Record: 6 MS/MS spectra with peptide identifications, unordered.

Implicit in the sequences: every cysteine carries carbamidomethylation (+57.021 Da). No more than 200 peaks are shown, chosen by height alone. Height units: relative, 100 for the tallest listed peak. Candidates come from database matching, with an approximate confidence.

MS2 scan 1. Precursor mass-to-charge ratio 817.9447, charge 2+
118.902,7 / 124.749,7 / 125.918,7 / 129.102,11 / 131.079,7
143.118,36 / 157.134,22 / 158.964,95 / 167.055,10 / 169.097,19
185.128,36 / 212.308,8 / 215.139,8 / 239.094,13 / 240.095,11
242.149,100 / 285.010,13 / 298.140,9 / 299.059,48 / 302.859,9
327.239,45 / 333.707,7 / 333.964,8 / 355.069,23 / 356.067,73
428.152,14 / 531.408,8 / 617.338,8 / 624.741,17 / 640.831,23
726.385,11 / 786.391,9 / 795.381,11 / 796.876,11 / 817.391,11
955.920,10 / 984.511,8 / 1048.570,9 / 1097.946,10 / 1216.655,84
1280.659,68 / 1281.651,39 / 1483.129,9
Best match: ALGIPAETGVLATM(ox)FK
Confidence: fairly confident, 90%
Mods: oxidation on M14 | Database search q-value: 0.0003 | Observed mass: 1633.875 Da
Labelled peaks: y1-H2O (129.102), a2 (157.134), b2 (185.128), b3 (242.149), internal PAE (298.140), y12^2+ (640.831), y6 (726.385), y10-CH4SO (1048.570), y12-CH4SO (1216.655), y12 (1280.659)

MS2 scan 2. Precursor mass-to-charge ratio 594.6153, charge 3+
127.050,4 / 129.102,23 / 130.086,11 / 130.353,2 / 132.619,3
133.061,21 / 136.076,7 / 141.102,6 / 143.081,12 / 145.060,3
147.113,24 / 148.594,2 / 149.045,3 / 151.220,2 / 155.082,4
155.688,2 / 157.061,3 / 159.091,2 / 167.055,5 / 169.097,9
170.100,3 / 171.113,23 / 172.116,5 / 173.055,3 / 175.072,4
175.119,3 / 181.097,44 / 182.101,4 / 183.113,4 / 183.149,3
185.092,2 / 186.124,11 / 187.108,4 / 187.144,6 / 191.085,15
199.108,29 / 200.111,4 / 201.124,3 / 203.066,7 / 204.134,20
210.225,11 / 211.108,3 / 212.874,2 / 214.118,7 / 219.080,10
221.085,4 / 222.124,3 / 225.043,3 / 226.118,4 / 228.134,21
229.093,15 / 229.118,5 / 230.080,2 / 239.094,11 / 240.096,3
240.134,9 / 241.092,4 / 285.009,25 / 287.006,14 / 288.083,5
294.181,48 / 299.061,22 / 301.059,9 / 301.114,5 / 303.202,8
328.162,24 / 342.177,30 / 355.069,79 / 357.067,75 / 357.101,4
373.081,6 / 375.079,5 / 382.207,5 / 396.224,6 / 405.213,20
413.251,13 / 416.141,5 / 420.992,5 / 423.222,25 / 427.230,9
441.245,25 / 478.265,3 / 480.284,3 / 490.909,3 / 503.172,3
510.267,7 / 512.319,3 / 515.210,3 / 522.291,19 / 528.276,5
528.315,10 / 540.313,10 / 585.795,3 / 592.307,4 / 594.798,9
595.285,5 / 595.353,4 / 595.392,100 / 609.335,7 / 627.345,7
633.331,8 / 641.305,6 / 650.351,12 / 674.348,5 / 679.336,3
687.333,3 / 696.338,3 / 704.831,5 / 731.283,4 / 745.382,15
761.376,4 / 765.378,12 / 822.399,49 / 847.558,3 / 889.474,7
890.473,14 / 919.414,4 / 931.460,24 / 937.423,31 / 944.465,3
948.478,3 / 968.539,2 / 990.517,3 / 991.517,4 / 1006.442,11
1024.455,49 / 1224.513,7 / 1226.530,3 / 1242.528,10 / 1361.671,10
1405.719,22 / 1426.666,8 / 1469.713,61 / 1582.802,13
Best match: INNVVSMSDGDQVEFK
Confidence: confident, 99%
Mods: none | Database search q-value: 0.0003 | Observed mass: 1780.824 Da
Labelled peaks: y1-H2O (129.102), y1-NH3 (130.086), y1 (147.113), b2-NH3 (211.108), b2 (228.134), internal DGD (288.083), y2 (294.181), internal GDQ (301.114), internal NNV (328.162), b3 (342.177), y3-H2O (405.213), a4 (413.251), internal DGDQ (416.141), y3 (423.222), internal NNVV (427.230), b4 (441.245), a5 (512.319), y4 (522.291), b5 (540.313), b6-H2O (609.335), b6 (627.345), y5 (650.351), y6 (765.378), y7 (822.399), y8-H2O (919.414), y8 (937.423), y9-H2O (1006.442), y9 (1024.455), y11-H2O (1224.513), y11 (1242.528)

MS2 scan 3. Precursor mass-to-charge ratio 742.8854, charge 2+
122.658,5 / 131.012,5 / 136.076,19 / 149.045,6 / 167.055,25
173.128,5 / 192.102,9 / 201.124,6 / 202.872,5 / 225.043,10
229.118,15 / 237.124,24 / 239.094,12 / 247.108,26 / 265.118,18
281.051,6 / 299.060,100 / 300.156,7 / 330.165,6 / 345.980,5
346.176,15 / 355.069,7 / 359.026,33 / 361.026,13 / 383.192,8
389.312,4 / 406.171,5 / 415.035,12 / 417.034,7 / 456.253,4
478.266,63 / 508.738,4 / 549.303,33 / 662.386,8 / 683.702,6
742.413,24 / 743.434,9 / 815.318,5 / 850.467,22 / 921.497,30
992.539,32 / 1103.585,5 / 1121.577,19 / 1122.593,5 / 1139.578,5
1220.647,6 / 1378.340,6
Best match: YTVEAASTIAPSFK
Confidence: confident, 99%
Mods: none | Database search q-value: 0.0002 | Observed mass: 1483.756 Da
Labelled peaks: immonium Y (136.076), internal TV-CO (173.128), internal TV (201.124), internal VE (229.118), a2 (237.124), b2-H2O (247.108), b2 (265.118), internal VEA (300.156), internal TVE (330.165), b3-H2O (346.176), y4 (478.266), y5 (549.303), y6 (662.386), y8 (850.467), y9 (921.497), y10 (992.539), y11 (1121.577), y12 (1220.647)

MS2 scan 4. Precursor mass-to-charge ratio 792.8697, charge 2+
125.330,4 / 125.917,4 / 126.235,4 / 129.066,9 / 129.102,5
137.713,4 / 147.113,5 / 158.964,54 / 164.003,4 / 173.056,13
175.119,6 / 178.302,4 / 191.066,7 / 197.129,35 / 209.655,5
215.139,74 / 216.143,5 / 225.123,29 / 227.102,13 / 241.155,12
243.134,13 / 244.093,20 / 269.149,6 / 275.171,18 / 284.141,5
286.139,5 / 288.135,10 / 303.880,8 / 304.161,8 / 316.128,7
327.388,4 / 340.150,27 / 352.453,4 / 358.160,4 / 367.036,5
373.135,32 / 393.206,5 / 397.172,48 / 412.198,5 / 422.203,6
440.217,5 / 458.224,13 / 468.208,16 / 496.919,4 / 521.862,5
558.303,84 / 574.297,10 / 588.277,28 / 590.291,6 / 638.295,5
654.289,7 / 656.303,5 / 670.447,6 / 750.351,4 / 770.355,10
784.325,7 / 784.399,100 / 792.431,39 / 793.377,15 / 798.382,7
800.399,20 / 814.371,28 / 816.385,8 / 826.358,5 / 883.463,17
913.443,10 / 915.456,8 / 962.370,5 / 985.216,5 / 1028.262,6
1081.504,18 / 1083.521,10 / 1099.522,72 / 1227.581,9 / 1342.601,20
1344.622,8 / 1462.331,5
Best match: LENEISM(ox)YERER
Confidence: fairly confident, 90%
Mods: oxidation on M7 | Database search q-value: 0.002 | Observed mass: 1583.725 Da
Labelled peaks: y1 (175.119), a2 (215.139), a2 isotope (216.143), b2-H2O (225.123), b2 (243.134), y2 (304.161), b3-NH3 (340.150), internal ENE (373.135), b4-H2O (468.208), y8-H2O (1081.504), y8 (1099.522), y10 (1342.601)

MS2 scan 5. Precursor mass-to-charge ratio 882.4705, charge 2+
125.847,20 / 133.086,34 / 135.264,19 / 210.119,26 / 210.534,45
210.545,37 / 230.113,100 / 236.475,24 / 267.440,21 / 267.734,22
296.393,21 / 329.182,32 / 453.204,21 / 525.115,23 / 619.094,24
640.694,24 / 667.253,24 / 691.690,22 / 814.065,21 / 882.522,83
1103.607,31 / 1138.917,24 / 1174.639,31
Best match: TQVFNAGPSAIEALFAK
Confidence: fairly confident, 90%
Mods: none | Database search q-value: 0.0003 | Observed mass: 1762.926 Da
Labelled peaks: b2 (230.113), b3 (329.182), y11 (1103.607), y12 (1174.639)

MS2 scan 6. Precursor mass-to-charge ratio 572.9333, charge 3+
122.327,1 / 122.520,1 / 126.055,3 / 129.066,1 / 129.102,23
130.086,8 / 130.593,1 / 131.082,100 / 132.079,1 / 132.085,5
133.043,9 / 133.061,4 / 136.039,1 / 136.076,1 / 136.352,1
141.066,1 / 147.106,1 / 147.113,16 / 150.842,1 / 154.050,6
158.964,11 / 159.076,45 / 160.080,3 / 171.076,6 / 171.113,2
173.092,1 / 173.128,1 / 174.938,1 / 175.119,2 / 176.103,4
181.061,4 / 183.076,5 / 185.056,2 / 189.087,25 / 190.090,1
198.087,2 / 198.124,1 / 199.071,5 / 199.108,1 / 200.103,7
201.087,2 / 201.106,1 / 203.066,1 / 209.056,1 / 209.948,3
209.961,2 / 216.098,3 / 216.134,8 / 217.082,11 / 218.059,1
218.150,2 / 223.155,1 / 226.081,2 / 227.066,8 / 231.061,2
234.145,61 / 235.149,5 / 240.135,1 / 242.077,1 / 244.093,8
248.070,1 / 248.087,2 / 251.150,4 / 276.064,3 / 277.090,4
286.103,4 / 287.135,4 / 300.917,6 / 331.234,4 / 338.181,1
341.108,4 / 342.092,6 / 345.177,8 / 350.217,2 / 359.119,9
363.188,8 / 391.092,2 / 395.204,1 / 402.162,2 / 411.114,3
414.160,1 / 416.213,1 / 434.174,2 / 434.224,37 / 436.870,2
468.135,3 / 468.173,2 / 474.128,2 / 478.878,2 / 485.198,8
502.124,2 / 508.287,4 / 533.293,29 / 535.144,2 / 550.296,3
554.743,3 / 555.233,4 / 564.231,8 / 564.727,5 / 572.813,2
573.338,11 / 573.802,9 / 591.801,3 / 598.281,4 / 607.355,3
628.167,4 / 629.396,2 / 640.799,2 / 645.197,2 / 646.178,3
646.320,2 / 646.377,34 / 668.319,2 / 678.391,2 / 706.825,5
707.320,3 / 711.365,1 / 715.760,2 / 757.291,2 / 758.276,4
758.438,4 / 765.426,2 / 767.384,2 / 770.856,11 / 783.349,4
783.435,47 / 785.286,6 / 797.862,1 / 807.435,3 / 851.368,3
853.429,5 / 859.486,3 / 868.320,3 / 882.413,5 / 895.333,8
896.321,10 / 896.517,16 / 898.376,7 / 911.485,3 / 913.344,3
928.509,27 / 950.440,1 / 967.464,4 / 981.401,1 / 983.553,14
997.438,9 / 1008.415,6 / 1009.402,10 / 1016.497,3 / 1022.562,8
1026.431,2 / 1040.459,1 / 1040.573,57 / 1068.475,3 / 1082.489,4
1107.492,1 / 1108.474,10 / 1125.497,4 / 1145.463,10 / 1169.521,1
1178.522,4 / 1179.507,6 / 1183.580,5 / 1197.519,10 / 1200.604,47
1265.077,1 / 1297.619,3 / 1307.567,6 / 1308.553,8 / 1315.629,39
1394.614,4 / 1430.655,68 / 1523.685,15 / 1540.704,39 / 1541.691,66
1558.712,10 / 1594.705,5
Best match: SAQDDCGSLHLVAESK
Confidence: confident, 99%
Mods: only the fixed ones | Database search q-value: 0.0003 | Observed mass: 1715.778 Da
Labelled peaks: y1-H2O (129.102), y1-NH3 (130.086), a2 (131.082), a2 isotope (132.085), immonium C(cam) (133.043), b2-H2O (141.066), y1 (147.113), b2 (159.076), b2 isotope (160.080), internal VA (171.113), y3-H2O^2+ (173.092), internal AE-H2O (183.076), internal ES-CO (189.087), internal ES-CO isotope (190.090), internal ES-H2O (199.071), internal AQ (200.103), internal AE (201.087), internal AQ isotope (201.106), internal DD-CO (203.066), internal QD-CO (216.098), y2-H2O (216.134), internal ES (217.082), internal CG (218.059), internal LH-CO (223.155), internal DD (231.061), y2 (234.145), y2 isotope (235.149), internal QD (244.093), internal DC-CO (248.070), internal LH (251.150), internal DC (276.064), b3 (287.135), internal SLH (338.181), y3-H2O (345.177), internal HLV (350.217), internal QDD (359.119), y3 (363.188), internal DDC (391.092), internal GSLH (395.204), b4 (402.162), y4-H2O (416.213), y4 (434.224), y5 (533.293), y11-H2O^2+ (591.801), y6 (646.377), y13-H2O^2+ (706.825), y13-H2O^2+ isotope (707.320), y7-H2O (765.426), y14-H2O^2+ (770.856), y7 (783.435), y8 (896.517), y9 (983.553), y10-H2O (1022.562), y10 (1040.573), y11-NH3 (1183.580), y11 (1200.604), y12-H2O (1297.619), y12 (1315.629), y13 (1430.655), y14-H2O (1540.704), y14-NH3 (1541.691), y14 (1558.712)

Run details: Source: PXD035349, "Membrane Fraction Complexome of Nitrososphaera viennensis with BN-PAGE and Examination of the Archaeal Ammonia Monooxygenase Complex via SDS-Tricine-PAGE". Taxon: Nitrososphaera viennensis EN76. Protein digestion was performed with trypsin. The mass spectrometer was Q Exactive HF. Peaks come from MaxQuant's processed lists, in which most multiply charged fragments are given as 1+.